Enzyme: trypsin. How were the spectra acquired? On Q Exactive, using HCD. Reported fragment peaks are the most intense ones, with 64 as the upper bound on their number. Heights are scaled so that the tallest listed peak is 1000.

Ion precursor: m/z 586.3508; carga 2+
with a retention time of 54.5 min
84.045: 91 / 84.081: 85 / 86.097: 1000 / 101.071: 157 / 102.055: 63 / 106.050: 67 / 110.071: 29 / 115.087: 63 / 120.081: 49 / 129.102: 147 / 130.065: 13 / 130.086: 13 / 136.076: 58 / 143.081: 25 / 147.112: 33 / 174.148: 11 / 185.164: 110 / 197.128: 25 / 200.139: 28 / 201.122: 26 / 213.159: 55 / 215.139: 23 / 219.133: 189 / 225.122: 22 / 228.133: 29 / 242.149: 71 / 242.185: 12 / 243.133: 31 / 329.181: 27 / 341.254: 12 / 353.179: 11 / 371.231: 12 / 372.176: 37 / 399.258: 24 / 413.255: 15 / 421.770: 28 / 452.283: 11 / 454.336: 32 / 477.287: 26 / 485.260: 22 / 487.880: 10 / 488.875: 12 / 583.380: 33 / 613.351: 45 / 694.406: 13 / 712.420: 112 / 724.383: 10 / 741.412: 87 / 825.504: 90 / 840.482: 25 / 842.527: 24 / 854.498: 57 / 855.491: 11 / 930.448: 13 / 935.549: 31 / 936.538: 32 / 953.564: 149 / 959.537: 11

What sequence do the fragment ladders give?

Precursor neutral mass is 1170.687 Da (m/z 586.3508, charge state 2+).

The y series goes from the C-terminus, and its starting value is water plus a proton (19.018):
y1 106.050: +87.032 = S
y2 219.133: +113.083 = L/I
y(n) 959.537: +740.404 = a gap that this step does not resolve
How far from the last y ion to MH+? 212.16 = perhaps L/I + V (order unknown)

Beginning at a proton (1.007), read the b ions from the N-terminus:
b2 213.159: +212.152 = perhaps L/I + V (order unknown)
b3 341.254: +128.095 = K
b4 454.336: +113.082 = L/I
b5 583.380: +129.044 = E
b6 712.420: +129.040 = E
b7 825.504: +113.084 = L/I
b8 953.564: +128.060 = Q
From the last b ion up to MH+ less water: 200.12 = perhaps L/I + S, or T + V (order unknown)

Result: (212.152 Da)KLEELQLS, incomplete where a mass is shown. L = Leu or Ile.

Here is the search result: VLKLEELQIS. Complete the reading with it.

- VL: calculated 212.152, observed 212.152
Peptide mass: 1170.686 Da (calculated).

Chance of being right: 0.99
Matched peaks:
106.050 → y1+
219.133 → y2+
959.537 → y8+
213.159 → b2+
341.254 → b3+
454.336 → b4+
583.380 → b5+
712.420 → b6+
825.504 → b7+
413.255 → b7++
953.564 → b8+
477.287 → b8++
201.122 → y2-H2O+
329.181 → y3-H2O+
694.406 → b6-H2O+
935.549 → b8-H2O+
936.538 → b8-NH3+
185.164 → a2+
215.139 → int(LE-CO)
225.122 → int(LE-H2O)
242.149 → int(LQ)
242.185 → int(LK)
243.133 → int(LE)
371.231 → int(KLE)
372.176 → int(LEE)
485.260 → int(LEEL)
84.045 → imm. E-H2O
84.081 → imm. K-NH3
86.097 → imm. L/I
101.071 → imm. Q
102.055 → imm. E